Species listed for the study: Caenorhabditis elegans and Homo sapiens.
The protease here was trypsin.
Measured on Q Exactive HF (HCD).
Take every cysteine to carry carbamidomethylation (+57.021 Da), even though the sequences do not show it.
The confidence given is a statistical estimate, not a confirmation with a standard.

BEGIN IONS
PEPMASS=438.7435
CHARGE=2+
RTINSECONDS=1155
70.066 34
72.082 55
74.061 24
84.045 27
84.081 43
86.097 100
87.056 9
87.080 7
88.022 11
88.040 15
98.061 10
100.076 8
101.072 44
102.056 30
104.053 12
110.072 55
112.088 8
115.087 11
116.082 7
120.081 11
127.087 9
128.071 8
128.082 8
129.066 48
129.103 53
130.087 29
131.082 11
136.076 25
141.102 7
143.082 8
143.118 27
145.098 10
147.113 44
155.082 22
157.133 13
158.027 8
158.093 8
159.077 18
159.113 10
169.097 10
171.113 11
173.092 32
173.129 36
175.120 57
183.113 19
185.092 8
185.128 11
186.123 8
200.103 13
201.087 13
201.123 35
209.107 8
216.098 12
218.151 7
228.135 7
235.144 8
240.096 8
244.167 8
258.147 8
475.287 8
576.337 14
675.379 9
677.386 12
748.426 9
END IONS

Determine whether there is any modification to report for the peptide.
Negative.

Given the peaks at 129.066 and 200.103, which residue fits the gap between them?
A difference of 71.037 is observed; it matches alanine (A), residue mass 71.037.

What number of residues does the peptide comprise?
The peptide is 10 residues long.

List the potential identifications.
1) GAATTSAGLK (prob. 0.99)

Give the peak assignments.
74.061 imm(T) | 84.081 imm(K-NH3) | 86.097 imm(L/I) | 101.072 a2 | 129.066 b2 | 129.103 y1-H2O | 130.087 y1-NH3 | 147.113 y1 | 200.103 b3 | 216.098 int. SAG | 475.287 y5 | 576.337 y6 | 677.386 y7 | 748.426 y8

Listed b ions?
b2 and b3.

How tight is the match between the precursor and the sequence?
The theoretical value, m/z 438.7429, yields a relative error of +1.4 ppm.